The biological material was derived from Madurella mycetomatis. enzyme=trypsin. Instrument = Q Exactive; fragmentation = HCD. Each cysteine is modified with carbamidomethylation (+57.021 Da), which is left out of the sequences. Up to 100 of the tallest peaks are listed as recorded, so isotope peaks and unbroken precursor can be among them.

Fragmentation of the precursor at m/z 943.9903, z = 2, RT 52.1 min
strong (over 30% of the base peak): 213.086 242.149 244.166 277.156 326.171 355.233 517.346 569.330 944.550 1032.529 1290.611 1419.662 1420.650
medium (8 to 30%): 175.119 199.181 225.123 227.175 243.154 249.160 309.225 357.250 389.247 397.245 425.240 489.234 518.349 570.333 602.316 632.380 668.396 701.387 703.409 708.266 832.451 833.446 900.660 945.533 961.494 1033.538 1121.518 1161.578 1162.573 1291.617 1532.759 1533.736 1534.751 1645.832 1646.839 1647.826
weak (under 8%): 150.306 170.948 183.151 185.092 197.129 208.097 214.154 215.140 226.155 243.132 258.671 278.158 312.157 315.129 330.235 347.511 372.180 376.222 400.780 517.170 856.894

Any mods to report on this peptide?
Nope.

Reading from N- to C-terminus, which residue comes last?
Arginine, symbol R.

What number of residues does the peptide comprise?
Residues: 16.

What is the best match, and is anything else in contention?
LQLLEEEAEEADKTLR (99%)

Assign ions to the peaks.
175.119 is y1; 389.247 is y3; 517.346 is y4; 632.380 is y5; 703.409 is y6; 832.451 is y7; 961.494 is y8; 1032.529 is y9; 1161.578 is y10; 1290.611 is y11; 1419.662 is y12; 1532.759 is y13; 1645.832 is y14; 242.149 is b2; 355.233 is b3; 225.123 is b2-NH3; 214.154 is a2; 197.129 is int(TL-H2O); 199.181 is int(LL-CO); 215.140 is int(TL); 227.175 is int(LL); 243.132 is int(LE); 243.154 is b2 M+1; 518.349 is y4 M+1; 1033.538 is y9 M+1; 1162.573 is y10 M+1; 1291.617 is y11 M+1; 1646.839 is y14 M+1

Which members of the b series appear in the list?
b2 and b3.

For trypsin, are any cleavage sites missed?
The count is 1, after K13.

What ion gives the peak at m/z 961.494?
Identity of m/z 961.494: y8 - the last 8 residues (EEADKTLR), charge 1+.

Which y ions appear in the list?
y1, y3, y4, y5, y6, y7, y8, y9, y10, y11, y12, y13 and y14.